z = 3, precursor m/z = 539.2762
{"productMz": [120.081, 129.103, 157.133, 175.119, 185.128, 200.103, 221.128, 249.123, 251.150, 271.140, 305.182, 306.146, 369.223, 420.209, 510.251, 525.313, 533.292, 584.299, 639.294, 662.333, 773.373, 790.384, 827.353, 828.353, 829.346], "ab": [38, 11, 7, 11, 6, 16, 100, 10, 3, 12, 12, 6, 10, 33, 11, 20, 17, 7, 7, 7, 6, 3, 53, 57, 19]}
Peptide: AQALAEIEQELN[Deamidated]SAK
Estimated probability: 99%
Chemical formula: C68H114N18O27
Matched intensity: 26%
Bond coverage: 8 of 14
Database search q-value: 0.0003
Protein: ATP synthase subunit b (atpF, Q88BX0)
Order taken from the database: A1-Q2, L4-E6, I7-E8, S13-K15
Assigned peaks: 129.103 is y1-H2O | 200.103 is b2 | 271.140 is b3 | 305.182 is y3 | 420.209 is y4 | 533.292 is y5 | 584.299 is b6 | 662.333 is y6 | 773.373 is y7-NH3 | 790.384 is y7

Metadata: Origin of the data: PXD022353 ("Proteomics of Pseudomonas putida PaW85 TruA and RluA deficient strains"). In terms of species, the sample is from Pseudomonas putida KT2440. Cleaved with trypsin. Data were collected on LTQ Orbitrap XL.